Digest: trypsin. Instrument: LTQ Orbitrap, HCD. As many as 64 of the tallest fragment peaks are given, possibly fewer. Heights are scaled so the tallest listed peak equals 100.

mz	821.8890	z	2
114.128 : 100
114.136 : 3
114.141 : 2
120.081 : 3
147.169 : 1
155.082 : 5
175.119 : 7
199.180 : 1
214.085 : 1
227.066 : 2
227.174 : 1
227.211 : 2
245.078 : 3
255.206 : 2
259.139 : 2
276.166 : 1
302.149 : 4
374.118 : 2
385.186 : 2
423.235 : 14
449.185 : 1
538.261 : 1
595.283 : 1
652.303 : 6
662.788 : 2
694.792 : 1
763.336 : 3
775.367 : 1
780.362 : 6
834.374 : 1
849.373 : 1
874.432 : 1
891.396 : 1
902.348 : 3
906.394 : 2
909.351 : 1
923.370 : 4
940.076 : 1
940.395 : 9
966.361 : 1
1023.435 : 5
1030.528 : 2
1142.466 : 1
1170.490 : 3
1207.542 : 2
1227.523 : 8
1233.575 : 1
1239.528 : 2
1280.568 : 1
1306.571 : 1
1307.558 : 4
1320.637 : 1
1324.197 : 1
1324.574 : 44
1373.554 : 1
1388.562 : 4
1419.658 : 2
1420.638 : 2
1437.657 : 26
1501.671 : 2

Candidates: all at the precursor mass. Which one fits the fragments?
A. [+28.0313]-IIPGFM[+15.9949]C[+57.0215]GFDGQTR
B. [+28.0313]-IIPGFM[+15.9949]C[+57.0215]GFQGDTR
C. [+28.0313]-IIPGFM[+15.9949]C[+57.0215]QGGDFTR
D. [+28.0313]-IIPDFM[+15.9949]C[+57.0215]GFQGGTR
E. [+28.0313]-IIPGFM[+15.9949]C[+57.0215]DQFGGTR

Option C, [+28.0313]-IIPGFM[+15.9949]C[+57.0215]QGGDFTR. Tally of matched b and y ions: 8 for A, 8 for B, 11 for C, 6 for D and 8 for E.

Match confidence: fairly confident, 90%
Annotated peaks: 175.119: y1 | 276.166: y2 | 423.235: y3 | 538.261: y4 | 595.283: y5 | 652.303: y6 | 780.362: y7 | 940.395: y8 | 1388.562: y12 | 694.792: y12^2 | 255.206: b2 | 259.139: y2-NH3 | 763.336: y7-NH3 | 923.370: y8-NH3 | 1023.435: y9-CH4SO | 1227.523: y11-CH4SO | 1324.574: y12-CH4SO | 662.788: y12-CH4SO^2 | 1437.657: y13-CH4SO | 114.128: a1 | 227.211: a2 | 155.082: int. PG | 302.149: int. PGF | 449.185: int. PGFM[+15.9949] | 120.081: imm F